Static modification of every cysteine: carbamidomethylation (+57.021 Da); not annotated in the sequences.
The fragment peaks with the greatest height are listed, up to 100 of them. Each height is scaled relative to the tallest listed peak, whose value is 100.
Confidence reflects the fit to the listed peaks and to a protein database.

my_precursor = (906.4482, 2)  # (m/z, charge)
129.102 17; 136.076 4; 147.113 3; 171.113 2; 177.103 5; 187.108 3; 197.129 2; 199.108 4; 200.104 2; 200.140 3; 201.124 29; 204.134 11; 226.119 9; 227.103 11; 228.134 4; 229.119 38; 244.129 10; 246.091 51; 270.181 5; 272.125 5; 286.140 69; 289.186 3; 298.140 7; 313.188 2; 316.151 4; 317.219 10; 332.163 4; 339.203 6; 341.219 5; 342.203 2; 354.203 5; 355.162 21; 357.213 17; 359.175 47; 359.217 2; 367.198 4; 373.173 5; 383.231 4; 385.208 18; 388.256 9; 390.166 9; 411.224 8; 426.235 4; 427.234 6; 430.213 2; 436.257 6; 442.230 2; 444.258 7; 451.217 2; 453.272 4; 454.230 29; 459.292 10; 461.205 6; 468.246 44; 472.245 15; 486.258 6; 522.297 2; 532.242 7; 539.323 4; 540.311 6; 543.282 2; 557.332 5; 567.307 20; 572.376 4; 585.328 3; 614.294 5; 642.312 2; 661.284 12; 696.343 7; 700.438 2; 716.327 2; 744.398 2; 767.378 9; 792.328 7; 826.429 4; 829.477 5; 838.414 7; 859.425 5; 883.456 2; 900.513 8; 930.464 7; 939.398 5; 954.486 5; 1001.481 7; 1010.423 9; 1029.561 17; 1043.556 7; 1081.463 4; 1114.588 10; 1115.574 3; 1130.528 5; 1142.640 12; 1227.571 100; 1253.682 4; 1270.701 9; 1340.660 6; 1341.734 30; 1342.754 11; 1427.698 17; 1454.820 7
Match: DLGVSIPEYAAEMFAAK
Estimated confidence: 0.99
Modifications: none
Calculated mass: 1810.8811 Da
Mass error: +0.4 ppm
Explained intensity: 49%
Cleavages seen: 14 of 16
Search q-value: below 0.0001
Species: Paracoccus denitrificans
Ion assignments: {"147.113": "y1", "289.186": "y3", "436.257": "y4", "567.307": "y5", "696.343": "y6", "767.378": "y7", "838.414": "y8", "1001.481": "y9", "1130.528": "y10", "1227.571": "y11", "614.294": "y11^2", "1340.660": "y12", "1427.698": "y13", "229.119": "b2", "286.140": "b3", "385.208": "b4", "472.245": "b5", "585.328": "b6", "129.102": "y1-18", "200.140": "y2-18", "367.198": "b4-18", "454.230": "b5-18", "201.124": "a2", "357.213": "a4", "557.332": "a6", "226.119": "GVS-18 internal", "244.129": "GVS internal", "270.181": "LGV internal", "272.125": "AAE internal", "390.166": "PEY internal", "461.205": "PEYA internal", "532.242": "PEYAA internal", "661.284": "PEYAAE internal", "136.076": "imm. Y"}
Probable second peptide in the scan: MNLIAQLEAEQIAALGK (2+, m/z 907.00): y2 204.134, b2 246.091, y3 317.219, b3 359.175, y4 388.256, y5 459.292, y6 572.376, y7 700.438, y8 829.477, y9 900.513, y10 1029.561, y11 1142.640, y12 1270.701, y13 1341.734, y14 1454.820

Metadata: This one is from Paracoccus denitrificans PD1222. Conditions of this sample: strain: PD1222; material: cells; time: mid-exponential phase; extract: SDS lysate, tryptic peptides (SP3). Digestion of the proteins employed trypsin. The experiment used Q Exactive as its mass spectrometer.